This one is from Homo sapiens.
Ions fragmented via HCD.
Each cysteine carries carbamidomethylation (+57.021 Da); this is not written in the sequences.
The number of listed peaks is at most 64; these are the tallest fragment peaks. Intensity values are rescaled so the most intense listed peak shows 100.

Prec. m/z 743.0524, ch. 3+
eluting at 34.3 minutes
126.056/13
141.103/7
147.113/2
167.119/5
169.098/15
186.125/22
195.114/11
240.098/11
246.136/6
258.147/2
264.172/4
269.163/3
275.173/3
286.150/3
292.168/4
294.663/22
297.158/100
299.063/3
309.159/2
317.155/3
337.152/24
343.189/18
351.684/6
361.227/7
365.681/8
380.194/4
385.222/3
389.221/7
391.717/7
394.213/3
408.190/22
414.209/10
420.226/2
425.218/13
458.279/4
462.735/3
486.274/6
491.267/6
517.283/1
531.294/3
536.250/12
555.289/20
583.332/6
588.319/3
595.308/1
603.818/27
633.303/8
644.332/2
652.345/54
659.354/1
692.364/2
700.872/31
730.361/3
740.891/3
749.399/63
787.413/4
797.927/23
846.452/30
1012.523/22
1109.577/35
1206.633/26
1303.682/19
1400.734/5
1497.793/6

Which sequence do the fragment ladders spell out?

The precursor sits at m/z 743.0524 with charge 3+, so the neutral mass is 2226.135 Da.

y series, C-terminal end first, starting from the mass of water plus a proton (19.018):
y1 147.113: +128.095 = K
y2 275.173: +128.060 = Q
y4 531.294: +256.121 = tentatively Q + Q
y5 659.354: +128.060 = Q
y6 787.413: +128.059 = Q
y8 1012.523: +225.110 = possibly P + Q (order not shown)
y9 1109.577: +97.054 = P
y10 1206.633: +97.056 = P
y11 1303.682: +97.049 = P
y12 1400.734: +97.052 = P
y13 1497.793: +97.059 = P
Delta (MH+ - last y): 729.35 = residues left unassigned

Start at 1.007 (a proton) and follow the b series from the N-terminus:
b? 240.098: +239.091 = residues left unassigned
b? 337.152: +97.054 = P
b? 408.190: +71.038 = A
b? 536.250: +128.060 = Q
b? 633.303: +97.053 = P
b? 730.361: +97.058 = P

Combined: [239.091]PAQPPPPPPP[225.110]QQ[256.121]QK. These steps give only the mass of each gap.

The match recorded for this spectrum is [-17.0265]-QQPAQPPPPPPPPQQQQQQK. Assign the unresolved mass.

The gap of 239.091 is [-17.0265]-QQ, calculated 239.091.
The gap of 225.110 is PQ, calculated 225.111.
The gap of 256.121 is QQ, calculated 256.117.
Calculated mass 2226.118 Da; observed 2226.135 Da.

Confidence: 0.99
Annotation: 147.113 (y1), 275.173 (y2), 531.294 (y4), 659.354 (y5), 787.413 (y6), 394.213 (y6(2+)), 1012.523 (y8), 1109.577 (y9), 555.289 (y9(2+)), 1206.633 (y10), 603.818 (y10(2+)), 1303.682 (y11), 652.345 (y11(2+)), 1400.734 (y12), 700.872 (y12(2+)), 1497.793 (y13), 749.399 (y13(2+)), 797.927 (y14(2+)), 846.452 (y15(2+)), 240.098 (b2), 337.152 (b3), 408.190 (b4), 536.250 (b5), 633.303 (b6), 730.361 (b7), 258.147 (y2-NH3), 385.222 (y3-H2O), 595.308 (y10-NH3(2+)), 692.364 (y12-NH3(2+)), 740.891 (y13-NH3(2+)), 309.159 (a3), 380.194 (a4), 141.103 (int PA-CO), 167.119 (int PP-CO), 169.098 (int PA), 195.114 (int PP), 292.168 (int PPP), 297.158 (int QPA), 389.221 (int PPPP), 420.226 (int QPPP), 425.218 (int QPAQ), 486.274 (int PPPPP), 491.267 (int PAQPP), 517.283 (int PPPPQ), 583.332 (int PPPPPP), 588.319 (int PAQPPP)